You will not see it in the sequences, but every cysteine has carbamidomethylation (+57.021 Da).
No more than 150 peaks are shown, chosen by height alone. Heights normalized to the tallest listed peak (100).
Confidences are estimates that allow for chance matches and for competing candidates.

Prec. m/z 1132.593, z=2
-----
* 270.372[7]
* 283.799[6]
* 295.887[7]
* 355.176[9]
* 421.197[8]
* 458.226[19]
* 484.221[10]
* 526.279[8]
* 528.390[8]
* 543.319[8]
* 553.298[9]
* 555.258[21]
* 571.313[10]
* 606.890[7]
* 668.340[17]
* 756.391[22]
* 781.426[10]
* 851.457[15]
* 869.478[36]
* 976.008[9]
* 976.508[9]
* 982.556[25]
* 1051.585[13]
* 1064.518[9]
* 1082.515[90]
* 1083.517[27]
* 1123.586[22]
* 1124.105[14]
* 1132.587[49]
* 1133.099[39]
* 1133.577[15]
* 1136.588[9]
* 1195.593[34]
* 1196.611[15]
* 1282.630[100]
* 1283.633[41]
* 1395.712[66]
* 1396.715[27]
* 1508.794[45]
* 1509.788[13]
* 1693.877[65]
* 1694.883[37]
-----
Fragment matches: 355.176 -> y3 +HAQ; 484.221 -> y4 +E; 555.258 -> y5 +A; 668.340 -> y6 +L; 781.426 -> y7 +I; 1082.515 -> y10 +GDQ(deam); 1195.593 -> y11 +L; 1282.630 -> y12 +S; 1395.712 -> y13 +L; 1508.794 -> y14 +L; 1693.877 -> y16 +GQ; 976.008 -> y19²⁺ +SGI; 458.226 -> b5; 571.313 -> b6 +I; 756.391 -> b8 +GQ; 869.478 -> b9 +L; 982.556 -> b10 +L; 1064.518 -> y10-H2O; 553.298 -> b6-H2O; 851.457 -> b9-H2O; 1051.585 -> b11-H2O; 543.319 -> a6; 1123.586 -> prec-H2O²⁺; 1124.105 -> prec-NH3²⁺; 976.508 -> y19²⁺ iso1; 1083.517 -> y10 iso1; 1283.633 -> y12 iso1; 1396.715 -> y13 iso1; 1509.788 -> y14 iso1; 1694.883 -> y16 iso1
Top candidate: LAESGIGQLLSLGDQ(deam)ILAEHAQ
Confidence in the match: 95%
Could also be: none found
Elemental formula: C98H162N26O35; Explained intensity: 82%; Protein: Ribonuclease PH (rph, A0A0D8FXU6); Location: 222-243; Protein's organism: Ferrimicrobium acidiphilum; Order not shown by the fragments: L1-E3, S4-G5, G7-Q8, G13-Q15, H20-Q22

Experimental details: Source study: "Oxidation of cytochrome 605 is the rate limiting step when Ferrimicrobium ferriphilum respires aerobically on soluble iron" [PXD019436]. Taxon: Ferrimicrobium acidiphilum DSM 19497. Experimental condition: strain: DSM 19497; material: cells. Protease: trypsin. Fragmentation: HCD; instrument: Orbitrap Fusion.